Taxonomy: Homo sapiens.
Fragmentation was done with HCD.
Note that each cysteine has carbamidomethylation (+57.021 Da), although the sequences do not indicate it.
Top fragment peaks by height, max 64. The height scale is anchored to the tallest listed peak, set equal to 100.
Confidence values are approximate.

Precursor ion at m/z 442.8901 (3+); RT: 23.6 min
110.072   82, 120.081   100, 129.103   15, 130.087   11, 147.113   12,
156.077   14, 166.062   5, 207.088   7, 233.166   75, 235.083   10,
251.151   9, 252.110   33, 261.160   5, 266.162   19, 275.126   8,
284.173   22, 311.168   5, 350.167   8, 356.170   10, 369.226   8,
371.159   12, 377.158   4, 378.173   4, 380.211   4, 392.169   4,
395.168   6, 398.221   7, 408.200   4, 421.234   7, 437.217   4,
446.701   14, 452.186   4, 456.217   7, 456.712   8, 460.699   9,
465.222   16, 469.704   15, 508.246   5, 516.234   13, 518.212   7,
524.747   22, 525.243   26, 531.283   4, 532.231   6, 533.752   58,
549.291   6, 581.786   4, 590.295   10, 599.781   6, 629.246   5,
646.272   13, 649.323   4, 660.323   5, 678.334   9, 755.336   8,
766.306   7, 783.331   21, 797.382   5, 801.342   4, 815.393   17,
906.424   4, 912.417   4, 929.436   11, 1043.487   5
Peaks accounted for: 147.113: y_1, 284.173: y_2, 421.234: y_3, 549.291: y_4, 678.334: y_5, 815.393: y_6, 408.200: y_6^2, 929.436: y_7, 465.222: y_7^2, 533.752: y_8^2, 356.170: y_8^3, 590.295: y_9^2, 261.160: b_2, 398.221: b_3, 649.323: b_5, 906.424: b_7, 1043.487: b_8, 129.103: y_1-H2O, 130.087: y_1-NH3, 266.162: y_2-H2O, 531.283: y_4-H2O, 660.323: y_5-H2O, 797.382: y_6-H2O, 912.417: y_7-NH3, 456.217: y_7-H2O^2, 456.712: y_7-NH3^2, 524.747: y_8-H2O^2, 525.243: y_8-NH3^2, 581.786: y_9-NH3^2, 380.211: b_3-H2O, 233.166: a_2, 437.217: p-NH3^3, 251.151: internal IH, 252.110: internal HN, 275.126: internal HH, 377.158: internal HEQ-H2O, 395.168: internal HEQ, 518.212: internal HNHE, 532.231: internal HEQH, 110.072: immonium H, 120.081: immonium F
Plausible peptides:
  FIHNHEQHHK, 99%
Formula: C59H83N21O15 | Monoisotopic mass: 1325.6378 Da | Error: +8.1 ppm | Intensity explained: 77% | Bond coverage: 9 of 9 | Precursor neutral mass: 1325.648 Da